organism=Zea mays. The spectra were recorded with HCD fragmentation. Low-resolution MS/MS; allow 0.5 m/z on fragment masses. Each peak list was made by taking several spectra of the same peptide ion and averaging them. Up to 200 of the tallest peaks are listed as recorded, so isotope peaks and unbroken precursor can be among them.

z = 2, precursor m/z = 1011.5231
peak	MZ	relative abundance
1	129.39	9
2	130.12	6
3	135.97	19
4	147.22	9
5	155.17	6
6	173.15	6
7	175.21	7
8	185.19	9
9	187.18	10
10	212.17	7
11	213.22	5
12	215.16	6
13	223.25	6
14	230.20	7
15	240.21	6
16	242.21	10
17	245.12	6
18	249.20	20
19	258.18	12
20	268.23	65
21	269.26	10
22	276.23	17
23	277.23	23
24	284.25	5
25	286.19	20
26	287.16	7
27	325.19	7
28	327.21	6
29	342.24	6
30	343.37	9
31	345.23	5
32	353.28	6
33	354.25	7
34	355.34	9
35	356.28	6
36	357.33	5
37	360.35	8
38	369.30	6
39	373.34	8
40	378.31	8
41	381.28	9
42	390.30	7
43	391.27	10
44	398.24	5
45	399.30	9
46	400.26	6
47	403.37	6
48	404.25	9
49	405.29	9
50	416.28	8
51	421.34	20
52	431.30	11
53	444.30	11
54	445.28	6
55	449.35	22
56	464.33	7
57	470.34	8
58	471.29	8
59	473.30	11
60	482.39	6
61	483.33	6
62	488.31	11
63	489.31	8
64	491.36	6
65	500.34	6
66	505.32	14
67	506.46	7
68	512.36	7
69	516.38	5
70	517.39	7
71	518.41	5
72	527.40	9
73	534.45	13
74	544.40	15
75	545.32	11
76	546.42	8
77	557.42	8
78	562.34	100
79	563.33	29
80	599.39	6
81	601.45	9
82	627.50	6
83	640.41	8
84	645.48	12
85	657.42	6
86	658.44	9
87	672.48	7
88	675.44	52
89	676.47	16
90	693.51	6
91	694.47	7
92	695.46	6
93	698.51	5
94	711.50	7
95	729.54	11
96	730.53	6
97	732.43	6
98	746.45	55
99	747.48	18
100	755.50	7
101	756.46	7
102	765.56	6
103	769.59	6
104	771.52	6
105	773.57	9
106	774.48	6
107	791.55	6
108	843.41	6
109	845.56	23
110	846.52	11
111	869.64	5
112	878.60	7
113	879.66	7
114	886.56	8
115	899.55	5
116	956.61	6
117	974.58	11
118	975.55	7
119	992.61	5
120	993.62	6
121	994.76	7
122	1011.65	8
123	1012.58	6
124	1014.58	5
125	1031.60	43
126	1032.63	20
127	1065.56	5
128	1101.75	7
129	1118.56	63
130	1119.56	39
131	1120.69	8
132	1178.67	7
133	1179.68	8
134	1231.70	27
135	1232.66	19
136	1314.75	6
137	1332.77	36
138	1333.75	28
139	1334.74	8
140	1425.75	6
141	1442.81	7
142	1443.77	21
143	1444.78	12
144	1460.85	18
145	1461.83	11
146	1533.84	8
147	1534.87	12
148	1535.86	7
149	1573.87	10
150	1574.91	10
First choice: ATLYLQTLSGEVAIGNDEK (secure)
Calculated monoisotopic mass: 2021.0317 Da
Cleavages seen: 16 of 18
Labelled peaks: y1 147.22 | y2 276.23 | y3 391.27 | y4 505.32 | y5 562.34 | y6 675.44 | y7 746.45 | y8 845.56 | y9 974.58 | y10 1031.60 | y10++ 516.38 | y11 1118.56 | y12 1231.70 | y13 1332.77 | y15 1573.87 | b2 173.15 | b3 286.19 | b4 449.35 | b7 791.55 | y3-H2O 373.34 | y6-H2O 657.42 | y9-H2O 956.61 | y10-NH3 1014.58 | y13-H2O 1314.75 | b2-H2O 155.17 | b3-H2O 268.23 | b4-H2O 431.30 | b5-H2O 544.40 | b6-H2O 672.48 | b7-H2O 773.57 | b8-H2O 886.56 | a4 421.34 | a5 534.45 | a3 or y2-H2O 258.18 | y14-NH3 or b14-NH3 1443.77 | y14 or b14 1460.85 | y5 isotope 563.33 | y6 isotope 676.47 | y7 isotope 747.48 | y8 isotope 846.52 | y9 isotope 975.55 | y10 isotope 1032.63 | y11 isotope 1119.56 | y12 isotope 1232.66 | y13 isotope 1333.75 | y15 isotope 1574.91